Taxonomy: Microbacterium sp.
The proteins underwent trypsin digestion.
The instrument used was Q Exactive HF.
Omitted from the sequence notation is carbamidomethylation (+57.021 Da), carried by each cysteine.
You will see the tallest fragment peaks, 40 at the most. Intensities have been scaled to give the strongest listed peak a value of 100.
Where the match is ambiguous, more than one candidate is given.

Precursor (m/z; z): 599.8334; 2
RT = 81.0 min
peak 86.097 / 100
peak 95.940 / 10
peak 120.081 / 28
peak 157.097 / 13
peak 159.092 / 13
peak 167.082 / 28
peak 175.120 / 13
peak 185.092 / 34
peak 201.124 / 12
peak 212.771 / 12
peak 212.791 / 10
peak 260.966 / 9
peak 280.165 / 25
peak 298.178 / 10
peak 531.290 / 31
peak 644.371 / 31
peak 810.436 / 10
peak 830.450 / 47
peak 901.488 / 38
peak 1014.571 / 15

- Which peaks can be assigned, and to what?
  175.120 y1 +R | 531.290 y5 | 644.371 y6 +L | 830.450 y7 +W | 901.488 y8 +A | 1014.571 y9 +L | 185.092 b2 +PS | 298.178 b3 +L | 167.082 b2-H2O | 280.165 b3-H2O | 157.097 a2 | 201.124 int. SL | 86.097 L/I immonium | 159.092 W immonium

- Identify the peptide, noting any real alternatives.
  PSLAWLGEVAR
Certainty: near certain, 99%